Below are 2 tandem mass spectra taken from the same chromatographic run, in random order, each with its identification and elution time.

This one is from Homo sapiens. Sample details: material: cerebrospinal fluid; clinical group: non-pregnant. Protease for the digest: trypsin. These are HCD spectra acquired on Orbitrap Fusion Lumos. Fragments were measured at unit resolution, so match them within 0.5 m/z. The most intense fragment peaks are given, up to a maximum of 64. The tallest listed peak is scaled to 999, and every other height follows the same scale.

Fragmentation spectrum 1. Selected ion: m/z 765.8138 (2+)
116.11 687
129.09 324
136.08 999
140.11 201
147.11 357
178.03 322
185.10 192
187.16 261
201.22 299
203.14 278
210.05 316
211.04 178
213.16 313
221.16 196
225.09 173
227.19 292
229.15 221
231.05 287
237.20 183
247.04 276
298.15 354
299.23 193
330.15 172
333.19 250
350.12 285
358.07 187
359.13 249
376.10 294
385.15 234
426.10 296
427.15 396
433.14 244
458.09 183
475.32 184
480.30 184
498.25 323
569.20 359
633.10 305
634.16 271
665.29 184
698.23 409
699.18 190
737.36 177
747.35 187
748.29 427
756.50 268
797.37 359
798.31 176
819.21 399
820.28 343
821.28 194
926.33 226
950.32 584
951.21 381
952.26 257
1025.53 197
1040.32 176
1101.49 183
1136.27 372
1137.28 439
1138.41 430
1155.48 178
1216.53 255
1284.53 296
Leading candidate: SHC(+57.02)IAEVENDEMP
Confidence: 99%
Matched peaks:
- y1, 116.11
- b6, 698.23
- b5, 569.20
- b7, 797.37
- b4, 498.25
- b11, 1284.53
- y3, 376.10
- y2, 247.04
- b3, 385.15
- b8, 926.33
- y2-H2O, 229.15
- b6 iso1, 699.18
- y3-H2O, 358.07
- b4-H2O, 480.30
- b10, 1155.48
- b9, 1040.32
- b7 iso1, 798.31
- b2, 225.09
RT (min): 32.4

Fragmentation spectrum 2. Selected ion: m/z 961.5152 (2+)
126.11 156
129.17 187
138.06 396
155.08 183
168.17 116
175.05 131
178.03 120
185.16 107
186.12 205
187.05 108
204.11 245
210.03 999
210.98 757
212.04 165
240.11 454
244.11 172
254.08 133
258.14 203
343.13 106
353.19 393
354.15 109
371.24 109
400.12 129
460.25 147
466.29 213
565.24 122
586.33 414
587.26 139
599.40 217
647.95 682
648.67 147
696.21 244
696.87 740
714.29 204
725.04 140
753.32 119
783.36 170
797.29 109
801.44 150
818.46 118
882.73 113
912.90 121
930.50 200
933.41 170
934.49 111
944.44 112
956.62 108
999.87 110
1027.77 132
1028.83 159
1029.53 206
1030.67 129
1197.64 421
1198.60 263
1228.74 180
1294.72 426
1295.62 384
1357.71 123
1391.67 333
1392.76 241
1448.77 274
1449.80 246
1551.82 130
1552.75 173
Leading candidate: GTVLCGPPPAVENASLIGAR
Confidence: 99%
Matched peaks:
- y14 2+, 696.87
- y13 2+, 647.95
- b3-H2O, 240.11
- y13, 1294.72
- y12, 1197.64
- b4-H2O, 353.19
- y13 iso1, 1295.62
- y14, 1391.67
- y15, 1448.77
- y12 iso1, 1198.60
- y15 iso1, 1449.80
- y14 iso1, 1392.76
- y12 2+ or y6-NH3, 599.40
- y10, 1029.53
- b3, 258.14
- y9, 930.50
- y8-H2O, 783.36
- y8, 801.44
- y15 2+, 725.04
- y1, 175.05
- y16, 1551.82
- y10 iso1, 1030.67
- y18 2+, 882.73
- b4, 371.24
- b4-H2O iso1, 354.15
- a4, 343.13
RT (min): 52.3